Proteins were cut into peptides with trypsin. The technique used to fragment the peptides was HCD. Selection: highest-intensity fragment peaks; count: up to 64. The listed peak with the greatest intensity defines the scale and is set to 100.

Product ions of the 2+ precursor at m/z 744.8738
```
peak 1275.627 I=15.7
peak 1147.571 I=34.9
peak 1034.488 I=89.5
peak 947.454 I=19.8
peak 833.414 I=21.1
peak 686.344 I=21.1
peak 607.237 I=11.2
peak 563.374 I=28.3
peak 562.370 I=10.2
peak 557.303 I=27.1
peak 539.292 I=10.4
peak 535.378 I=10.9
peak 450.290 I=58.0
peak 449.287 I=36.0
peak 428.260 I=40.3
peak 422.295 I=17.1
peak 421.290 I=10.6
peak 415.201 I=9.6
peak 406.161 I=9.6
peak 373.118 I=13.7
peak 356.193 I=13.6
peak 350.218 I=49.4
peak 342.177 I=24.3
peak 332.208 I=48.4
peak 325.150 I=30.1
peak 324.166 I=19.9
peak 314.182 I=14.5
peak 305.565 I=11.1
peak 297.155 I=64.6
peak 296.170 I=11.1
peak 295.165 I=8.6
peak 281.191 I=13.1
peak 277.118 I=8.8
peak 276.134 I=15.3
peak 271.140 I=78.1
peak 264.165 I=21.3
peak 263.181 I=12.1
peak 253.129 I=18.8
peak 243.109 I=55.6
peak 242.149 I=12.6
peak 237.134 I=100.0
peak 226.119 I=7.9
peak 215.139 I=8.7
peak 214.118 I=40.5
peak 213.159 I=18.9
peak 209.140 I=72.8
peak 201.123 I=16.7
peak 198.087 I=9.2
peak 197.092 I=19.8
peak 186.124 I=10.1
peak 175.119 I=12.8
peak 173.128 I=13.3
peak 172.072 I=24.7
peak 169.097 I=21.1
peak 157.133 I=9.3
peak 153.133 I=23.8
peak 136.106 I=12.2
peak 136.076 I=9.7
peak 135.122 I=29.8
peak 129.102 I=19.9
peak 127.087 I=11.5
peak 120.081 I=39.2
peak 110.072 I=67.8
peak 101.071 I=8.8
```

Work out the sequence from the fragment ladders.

The precursor sits at m/z 744.8738 with charge 2+, so the neutral mass is 1487.733 Da.

Stepping through the y ions from the C-terminus, beginning from water plus a proton (19.018):
y1 153.133: +134.115 = K(+6.02)
y2 281.191: +128.058 = Q
y3 428.260: +147.069 = F
y4 557.303: +129.043 = E
y5 686.344: +129.041 = E
y6 833.414: +147.070 = F
y7 947.454: +114.040 = N
y8 1034.488: +87.034 = S
y9 1147.571: +113.083 = L/I
y? 1275.627: +128.056 = possibly Q, or A + G (order not shown)
From the final y ion to the whole peptide (MH+): 213.11 = possibly G + R, or N + V (order not shown)

The b-ion series, read from the N-terminus, with a start of 1.007 (one proton):
b2 214.118: +213.111 = possibly G + R, or N + V (order not shown)
b3 271.140: +57.022 = G
b4 342.177: +71.037 = A

The steps fix [213.111]GALSNFEEFQK[Label:13C(6)], where a mass stands for residues that they leave open. Any L could be I.

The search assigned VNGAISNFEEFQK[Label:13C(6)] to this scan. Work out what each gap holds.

213.111 Da is VN, whose residues add up to 213.111.
Whole peptide: calculated 1487.735 Da, measured 1487.733.

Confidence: secure
Peak labels: {"y1": 153.133, "y2": 281.191, "y3": 428.260, "y4": 557.303, "y5": 686.344, "y6": 833.414, "y7": 947.454, "y8": 1034.488, "y9": 1147.571, "y11": 1275.627, "b2": 214.118, "b3": 271.140, "b4": 342.177, "y1-18": 135.122, "y1-17": 136.106, "y2-18": 263.181, "y2-17": 264.165, "y4-18": 539.292, "b2-17": 197.092, "b3-18": 253.129, "b4-18": 324.166, "b4-17": 325.150, "a2": 186.124, "a4": 314.182, "int. GAI": 242.149, "int. NGA": 243.109, "int. NGAI": 356.193, "int. FEE": 406.161, "imm. Q": 101.071, "imm. F": 120.081}